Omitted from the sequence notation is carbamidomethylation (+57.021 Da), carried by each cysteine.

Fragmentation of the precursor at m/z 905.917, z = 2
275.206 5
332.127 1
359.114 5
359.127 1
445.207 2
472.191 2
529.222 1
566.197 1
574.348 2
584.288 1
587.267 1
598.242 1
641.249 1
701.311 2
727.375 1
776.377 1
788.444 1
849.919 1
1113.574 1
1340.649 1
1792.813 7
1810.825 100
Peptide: DENLGSYEDVDEAVKK
Assignment confidence: good, 90%
Modifications: none; Formula: C76H119N19O32; Intensity explained: 83%; Bond coverage: 6 of 15; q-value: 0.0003; Observed mass: 1809.819 Da; Termini: one end was not made by the enzyme
Assignments:
275.206 5 y2+
332.127 1 ?
359.114 5 b3+
359.127 1 ?
445.207 2 ?
472.191 2 b4+
529.222 1 b5+
566.197 1 ?
574.348 2 y5+
584.288 1 ?
587.267 1 ?
598.242 1 b6-H2O+
641.249 1 ?
701.311 2 ?
727.375 1 ?
776.377 1 ?
788.444 1 y7+
849.919 1 ?
1113.574 1 ?
1340.649 1 ?
1792.813 7 ?
1810.825 100 p+

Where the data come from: Enzyme used for proteolysis: trypsin.